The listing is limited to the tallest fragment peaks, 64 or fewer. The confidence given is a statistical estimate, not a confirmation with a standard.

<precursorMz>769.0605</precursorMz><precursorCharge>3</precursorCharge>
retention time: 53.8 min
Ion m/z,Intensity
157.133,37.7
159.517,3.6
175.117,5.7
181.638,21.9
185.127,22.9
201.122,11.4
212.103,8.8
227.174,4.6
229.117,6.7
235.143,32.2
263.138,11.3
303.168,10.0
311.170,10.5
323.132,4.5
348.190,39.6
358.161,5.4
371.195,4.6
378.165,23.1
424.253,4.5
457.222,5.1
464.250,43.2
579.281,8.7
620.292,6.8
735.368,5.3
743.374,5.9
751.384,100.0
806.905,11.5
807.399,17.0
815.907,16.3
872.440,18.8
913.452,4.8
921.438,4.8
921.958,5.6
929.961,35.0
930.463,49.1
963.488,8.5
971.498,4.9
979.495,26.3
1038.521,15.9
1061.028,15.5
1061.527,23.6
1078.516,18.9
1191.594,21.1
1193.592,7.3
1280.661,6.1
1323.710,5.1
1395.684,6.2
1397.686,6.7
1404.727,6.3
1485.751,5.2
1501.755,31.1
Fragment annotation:
464.250,y4
579.281,y5
735.368,y6
963.488,y8
1078.516,y9
1191.594,y10
1501.755,y13
751.384,y13^2
815.907,y14^2
872.440,y15^2
929.961,y16^2
979.495,y17^2
1061.028,y18^2
185.127,b2
348.190,b3
806.905,y14-H2O^2
807.399,y14-NH3^2
921.438,y16-NH3^2
157.133,a2
201.122,DL-CO internal
212.103,PN internal
229.117,DL internal
235.143,YV-CO internal
263.138,YV internal
311.170,PNV internal
358.161,DLE internal
378.165,YVD internal
424.253,PNVI internal
930.463,y16^2+i
1061.527,y18^2+i
Candidate: AIYVDLEPNVIDEVRN(+0.98)GPYK
Est. probability: 0.95
PTMs: deamidation on N16
Elemental formula: C104H161N25O34
Calculated mass: 2304.1638 Da
Error: -1.8 ppm
Intensity explained: 82%
Taxon: Saccharomyces cerevisiae
Measured neutral mass: 2304.160 Da

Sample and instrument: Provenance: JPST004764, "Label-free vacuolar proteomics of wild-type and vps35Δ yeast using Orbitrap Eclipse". Sample source (organism): Saccharomyces cerevisiae. Proteolytic enzyme: trypsin. These are HCD spectra acquired on Orbitrap Eclipse.